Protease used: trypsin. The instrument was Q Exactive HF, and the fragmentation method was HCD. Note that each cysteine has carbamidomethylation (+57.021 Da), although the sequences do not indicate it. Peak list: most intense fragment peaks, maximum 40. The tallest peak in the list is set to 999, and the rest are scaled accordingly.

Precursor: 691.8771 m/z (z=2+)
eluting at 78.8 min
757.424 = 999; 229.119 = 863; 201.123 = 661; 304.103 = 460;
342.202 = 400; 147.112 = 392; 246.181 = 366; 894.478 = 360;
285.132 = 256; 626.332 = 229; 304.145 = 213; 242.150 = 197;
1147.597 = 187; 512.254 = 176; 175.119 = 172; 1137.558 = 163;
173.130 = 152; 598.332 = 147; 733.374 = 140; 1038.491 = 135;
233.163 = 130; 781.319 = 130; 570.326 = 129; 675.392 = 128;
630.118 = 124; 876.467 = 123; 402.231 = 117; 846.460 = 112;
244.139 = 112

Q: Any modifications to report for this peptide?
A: No.

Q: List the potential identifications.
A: DLLFHPEWVVK, probability 0.99

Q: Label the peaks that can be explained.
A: 757.424 y_6+, 229.119 b_2+, 201.123 a_2+, 342.202 b_3+, 147.112 y_1+, 246.181 y_2+, 894.478 y_7+, 285.132 int. FH, 626.332 b_5+, 512.254 int. PEWV, 1137.558 b_9+, 598.332 a_5+, 1038.491 b_8+, 876.467 y_7-H2O+

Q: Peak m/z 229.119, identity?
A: The signal at m/z 229.119 corresponds to b_2+, namely the first 2 residues (DL), charge 1+.